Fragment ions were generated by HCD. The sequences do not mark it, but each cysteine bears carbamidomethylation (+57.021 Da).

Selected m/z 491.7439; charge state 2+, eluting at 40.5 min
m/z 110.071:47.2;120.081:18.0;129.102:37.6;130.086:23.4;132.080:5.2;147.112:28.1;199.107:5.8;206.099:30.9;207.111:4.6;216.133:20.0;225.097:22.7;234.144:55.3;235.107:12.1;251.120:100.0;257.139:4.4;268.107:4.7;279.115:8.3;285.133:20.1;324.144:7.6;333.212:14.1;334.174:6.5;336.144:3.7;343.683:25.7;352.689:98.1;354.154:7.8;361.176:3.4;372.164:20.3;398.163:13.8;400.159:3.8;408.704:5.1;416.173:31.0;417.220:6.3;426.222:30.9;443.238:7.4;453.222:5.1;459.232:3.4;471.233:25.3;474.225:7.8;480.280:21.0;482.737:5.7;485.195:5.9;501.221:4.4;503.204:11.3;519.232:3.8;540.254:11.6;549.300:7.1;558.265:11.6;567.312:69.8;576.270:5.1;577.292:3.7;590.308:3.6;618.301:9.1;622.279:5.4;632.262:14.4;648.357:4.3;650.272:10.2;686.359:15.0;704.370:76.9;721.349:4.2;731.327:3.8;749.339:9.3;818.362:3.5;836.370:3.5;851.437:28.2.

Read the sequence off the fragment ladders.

Precursor neutral mass is 981.473 Da (m/z 491.7439, charge state 2+).

The y ions, taken from the C-terminus, build up from water plus a proton (19.018):
y1 147.112: +128.094 = K
y2 234.144: +87.032 = S
y3 333.212: +99.068 = V
y4 480.280: +147.068 = F
y5 567.312: +87.032 = S
y6 704.370: +137.058 = H
y7 851.437: +147.067 = F
End of the y ladder to MH+: 131.04 = M

From a start of one proton (1.007), the b ions read from the N-terminal end:
b2 279.115: +278.108 = a mass that would fit D + Y, or F + M
b3 416.173: +137.058 = H
b4 503.204: +87.031 = S
b5 650.272: +147.068 = F
b6 749.339: +99.067 = V
b7 836.370: +87.031 = S
Subtract the last b ion from the whole peptide (MH+, less water): 128.10 = K

The sequence assigned to this spectrum is MFHSFVSK, and its computed mass is 981.474 Da.

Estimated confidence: firm, 99%
Assignments:
- imm(H), 110.071
- imm(F), 120.081
- y1-H2O+, 129.102
- y1-NH3+, 130.086
- y1+, 147.112
- int. SF-CO, 207.111
- y2-H2O+, 216.133
- int. HS, 225.097
- y2+, 234.144
- int. SF, 235.107
- a2+, 251.120
- int. FH-CO, 257.139
- b2+, 279.115
- int. FH, 285.133
- y3+, 333.212
- int. SFV, 334.174
- y6-H2O++, 343.683
- y6++, 352.689
- int. FHS-H2O, 354.154
- int. FHS, 372.164
- b3-H2O+, 398.163
- b3+, 416.173
- y7-H2O++, 417.220
- y7++, 426.222
- int. HSFV, 471.233
- y4+, 480.280
- prec-H2O++, 482.737
- b4-H2O+, 485.195
- b4+, 503.204
- int. FHSF, 519.232
- y5-H2O+, 549.300
- y5+, 567.312
- a5+, 622.279
- b5-H2O+, 632.262
- b5+, 650.272
- y6-H2O+, 686.359
- y6+, 704.370
- a6+, 721.349
- b6-H2O+, 731.327
- b6+, 749.339
- b7-H2O+, 818.362
- b7+, 836.370
- y7+, 851.437